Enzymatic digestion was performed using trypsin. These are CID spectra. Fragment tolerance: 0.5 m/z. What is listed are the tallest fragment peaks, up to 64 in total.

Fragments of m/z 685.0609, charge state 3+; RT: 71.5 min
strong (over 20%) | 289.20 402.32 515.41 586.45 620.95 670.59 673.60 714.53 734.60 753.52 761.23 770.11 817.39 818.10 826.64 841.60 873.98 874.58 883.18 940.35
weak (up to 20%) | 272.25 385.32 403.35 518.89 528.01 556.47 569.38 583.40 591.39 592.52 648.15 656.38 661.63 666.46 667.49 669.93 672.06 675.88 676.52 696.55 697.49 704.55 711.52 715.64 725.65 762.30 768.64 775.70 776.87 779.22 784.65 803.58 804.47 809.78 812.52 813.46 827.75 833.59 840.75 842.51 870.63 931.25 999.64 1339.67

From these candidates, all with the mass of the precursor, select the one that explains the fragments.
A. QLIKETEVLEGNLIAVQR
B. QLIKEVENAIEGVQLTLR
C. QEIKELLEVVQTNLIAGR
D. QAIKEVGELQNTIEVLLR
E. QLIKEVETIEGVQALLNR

QLIKEVETIEGVQALLNR, candidate E. Per candidate, the matched b and y ions number 14 for A, 7 for B, 3 for C, 5 for D and 22 for E.

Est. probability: 99%
Identified fragments: y2-NH3+ at 272.25, y2+ at 289.20, y3-NH3+ at 385.32, y3+ at 402.32, y3+ M+1 at 403.35, y4+ at 515.41, b9-H2O++ at 518.89, b9++ at 528.01, y5-NH3+ at 569.38, b10-H2O++ at 583.40, y5+ at 586.45, b10++ at 592.52, b11++ at 620.95, b12-H2O++ at 661.63, b12++ at 670.59, y12++ at 672.06, y6-H2O+ at 696.55, y6-NH3+ at 697.49, b6+ at 711.52, y6+ at 714.53, y6+ M+1 at 715.64, b13-H2O++ at 725.65, b13++ at 734.60, b14-H2O++ at 761.23, b14++ at 770.11, a7+ at 812.52, b15++ at 826.64, y8+ at 870.63, b16-H2O++ at 873.98, b16++ at 883.18, b17-H2O++ at 931.25, b17++ at 940.35, y9+ at 999.64, b12+ at 1339.67